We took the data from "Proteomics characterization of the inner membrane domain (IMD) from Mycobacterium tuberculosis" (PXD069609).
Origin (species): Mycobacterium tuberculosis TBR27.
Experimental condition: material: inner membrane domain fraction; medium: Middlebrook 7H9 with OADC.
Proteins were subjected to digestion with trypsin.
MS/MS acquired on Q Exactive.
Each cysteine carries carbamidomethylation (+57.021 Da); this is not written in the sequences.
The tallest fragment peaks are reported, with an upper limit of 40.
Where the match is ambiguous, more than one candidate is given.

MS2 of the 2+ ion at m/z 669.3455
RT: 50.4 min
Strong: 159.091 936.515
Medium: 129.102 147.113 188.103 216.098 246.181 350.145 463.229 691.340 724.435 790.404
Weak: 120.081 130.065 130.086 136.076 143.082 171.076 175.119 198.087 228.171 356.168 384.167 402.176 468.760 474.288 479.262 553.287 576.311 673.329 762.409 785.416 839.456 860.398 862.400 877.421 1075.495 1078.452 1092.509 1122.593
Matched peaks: y1 (147.113), y2 (246.181), y4 (474.288), y6 (724.435), y7 (839.456), y8 (936.515), y8^2 (468.760), y9 (1122.593), b2 (216.098), b3 (402.176), b9 (1092.509), y1-H2O (129.102), y1-NH3 (130.086), y2-H2O (228.171), y9-NH3^2 (553.287), b2-H2O (198.087), b3-H2O (384.167), a2 (188.103), internal PDH (350.145), internal PDHI (463.229), internal DHII (479.262), internal PDHII (576.311), internal PDHIID (691.340), immonium W (159.091)
Peptide call: NTWPDHIIDVK (0.99)
Mods: none | Elemental formula: C61H92N16O18 | Monoisotopic mass: 1336.6776 Da | Bond coverage: 7 of 10 | Protein match: Probable carboxylic ester hydrolase LipM (lipM, Q50681)